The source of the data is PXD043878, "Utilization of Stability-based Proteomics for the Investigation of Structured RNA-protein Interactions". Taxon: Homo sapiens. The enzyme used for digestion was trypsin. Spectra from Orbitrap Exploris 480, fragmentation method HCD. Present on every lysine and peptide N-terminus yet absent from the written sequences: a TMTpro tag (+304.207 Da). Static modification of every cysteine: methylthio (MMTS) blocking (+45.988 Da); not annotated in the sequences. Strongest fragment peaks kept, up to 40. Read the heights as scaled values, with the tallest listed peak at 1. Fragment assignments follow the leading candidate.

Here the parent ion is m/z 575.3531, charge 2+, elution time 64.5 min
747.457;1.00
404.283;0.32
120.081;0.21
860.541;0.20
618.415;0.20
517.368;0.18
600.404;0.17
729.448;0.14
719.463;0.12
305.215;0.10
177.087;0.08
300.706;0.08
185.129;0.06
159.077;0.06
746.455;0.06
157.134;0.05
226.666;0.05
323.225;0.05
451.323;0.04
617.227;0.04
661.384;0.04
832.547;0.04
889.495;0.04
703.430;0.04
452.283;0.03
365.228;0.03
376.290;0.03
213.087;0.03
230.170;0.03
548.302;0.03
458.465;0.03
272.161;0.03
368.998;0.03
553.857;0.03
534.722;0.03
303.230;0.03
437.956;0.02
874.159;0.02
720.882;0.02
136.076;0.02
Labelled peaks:
| m/z | ion |
|---|---|
| 177.087 | y2 +AS |
| 404.283 | b1 +V |
| 517.368 | b2 +L |
| 618.415 | b3 +T |
| 747.457 | b4 +E |
| 860.541 | b5 +I |
| 159.077 | y2-H2O |
| 272.161 | y3-H2O |
| 600.404 | b3-H2O |
| 729.448 | b4-H2O |
| 376.290 | a1 |
| 719.463 | a4 |
| 832.547 | a5 |
| 157.134 | int IA-CO |
| 185.129 | int IA |
| 305.215 | whole tag |
Candidate peptides: {"VLTEIIAS": "firm"}
Mods: only the fixed ones | Error: -5.3 ppm | Share of listed intensity explained: 73% | Protein: Annexin A5 (ANXA5, P08758) | Species: Homo sapiens | Measured neutral mass: 1148.692 Da | Termini: one end was not made by the enzyme | Order not fixed by the main ion series: A7-S8